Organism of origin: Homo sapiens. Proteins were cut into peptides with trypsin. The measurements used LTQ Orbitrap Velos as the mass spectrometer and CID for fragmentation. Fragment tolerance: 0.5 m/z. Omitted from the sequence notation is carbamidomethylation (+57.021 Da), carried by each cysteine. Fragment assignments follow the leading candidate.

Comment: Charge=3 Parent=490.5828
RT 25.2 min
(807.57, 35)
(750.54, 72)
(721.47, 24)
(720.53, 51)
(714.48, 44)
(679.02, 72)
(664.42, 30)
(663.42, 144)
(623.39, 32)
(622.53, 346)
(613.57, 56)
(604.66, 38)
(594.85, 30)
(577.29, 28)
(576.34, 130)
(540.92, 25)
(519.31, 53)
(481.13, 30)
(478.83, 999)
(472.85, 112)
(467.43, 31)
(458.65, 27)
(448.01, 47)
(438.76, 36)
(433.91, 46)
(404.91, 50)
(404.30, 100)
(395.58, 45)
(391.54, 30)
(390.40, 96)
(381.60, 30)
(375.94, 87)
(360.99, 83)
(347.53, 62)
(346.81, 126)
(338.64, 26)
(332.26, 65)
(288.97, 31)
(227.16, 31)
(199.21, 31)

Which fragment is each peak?
199.21 (a2) | 332.26 (y6^2) | 360.99 (b6^2) | 375.94 (y7^2) | 390.40 (y3) | 391.54 (y3 13C) | 404.30 (b7^2) | 448.01 (b8^2) | 519.31 (y4) | 540.92 (b10^2) | 576.34 (y5) | 577.29 (y5 13C) | 622.53 (y11^2) | 663.42 (y6) | 664.42 (y6 13C) | 679.02 (y12^2) | 720.53 (b6) | 721.47 (b6 13C) | 750.54 (y7) | 807.57 (b7)

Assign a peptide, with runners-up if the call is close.
LIDHQISSGENTR (confidence 99%)

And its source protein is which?
SR-related and CTD-associated factor 8 (SCAF8, Q9UPN6), residues 773 to 785.

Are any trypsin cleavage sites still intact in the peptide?
It has none.

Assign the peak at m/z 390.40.
m/z 390.40 is labelled y3, which refers to the last 3 residues (NTR), charge 1+.

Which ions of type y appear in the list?
y3, y4, y5, y6, y7, y11 and y12.